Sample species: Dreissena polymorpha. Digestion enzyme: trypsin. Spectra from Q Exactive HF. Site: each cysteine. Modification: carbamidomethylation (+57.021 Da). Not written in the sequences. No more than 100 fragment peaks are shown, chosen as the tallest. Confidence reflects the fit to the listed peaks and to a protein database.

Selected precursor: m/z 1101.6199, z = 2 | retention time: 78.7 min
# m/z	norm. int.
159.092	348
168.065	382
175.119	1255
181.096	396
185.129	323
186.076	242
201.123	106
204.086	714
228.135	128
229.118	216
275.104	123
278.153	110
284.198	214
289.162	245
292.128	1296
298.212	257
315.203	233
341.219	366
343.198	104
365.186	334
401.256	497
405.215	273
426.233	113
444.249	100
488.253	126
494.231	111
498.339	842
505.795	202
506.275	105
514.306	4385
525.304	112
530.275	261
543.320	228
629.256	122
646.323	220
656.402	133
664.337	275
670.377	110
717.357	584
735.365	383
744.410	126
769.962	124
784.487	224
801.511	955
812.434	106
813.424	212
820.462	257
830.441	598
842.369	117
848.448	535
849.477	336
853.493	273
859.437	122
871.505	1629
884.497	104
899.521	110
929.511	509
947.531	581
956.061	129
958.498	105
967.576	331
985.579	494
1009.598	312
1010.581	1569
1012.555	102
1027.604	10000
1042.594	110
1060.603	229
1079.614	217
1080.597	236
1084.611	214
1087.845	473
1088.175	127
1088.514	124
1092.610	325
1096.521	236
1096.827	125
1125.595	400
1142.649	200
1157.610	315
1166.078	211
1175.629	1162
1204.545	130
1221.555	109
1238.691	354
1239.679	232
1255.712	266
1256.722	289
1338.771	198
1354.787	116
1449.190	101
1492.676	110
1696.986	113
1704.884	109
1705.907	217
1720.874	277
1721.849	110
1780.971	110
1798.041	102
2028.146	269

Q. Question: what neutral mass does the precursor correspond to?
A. The value is 2201.225 Da, the product of (m/z − 1.00728) and 2.

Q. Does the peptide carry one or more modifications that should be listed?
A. No modifications to list.

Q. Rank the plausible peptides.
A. YQLTGTALVIDPEFRPLLR, secure

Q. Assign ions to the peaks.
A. 1027.60 = y8; 1010.58 = y8-NH3; 292.13 = b2; 175.12 = y1; 1175.63 = b11; 801.51 = y6; 498.34 = y4; 830.44 = b8-H2O; 717.36 = b7-H2O; 947.53 = b9; 848.45 = b8; 929.51 = b9-H2O; 1125.60 = y9-NH3; 735.37 = b7; 1238.69 = y10-NH3; 1092.61 = precursor-H2O++; 185.13 = AL internal; 1157.61 = b11-H2O; 1009.60 = y8-H2O; 1256.72 = y10 isotope; 664.34 = b6; 405.22 = b3; 2028.15 = b18; 1255.71 = y10; 530.28 = PEFR internal; 820.46 = a8; 1060.60 = b10; 784.49 = y6-NH3; 646.32 = b6-H2O; 229.12 = ID internal; 284.20 = ALV internal; 1142.65 = y9; 956.06 = y17++; 488.25 = b4-H2O; 769.96 = y13++; 275.10 = b2-NH3; 1354.79 = y11; 1696.99 = y15; 1780.97 = y16-NH3; 899.52 = y16++; 1042.59 = b10-H2O; 1704.88 = b15; 201.12 = ID-CO internal; 343.20 = QLT internal; 1798.04 = y16

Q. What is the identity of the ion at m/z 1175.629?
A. The signal at m/z 1175.629 is annotated b11: the first 11 residues (YQLTGTALVID), charge 1+.

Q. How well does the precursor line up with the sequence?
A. m/z (calc) = 1101.6177; error = +2.0 ppm.

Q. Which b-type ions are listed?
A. b2, b3, b6, b7, b8, b9, b10, b11, b15 and b18.

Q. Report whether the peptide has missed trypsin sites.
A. Zero missed sites.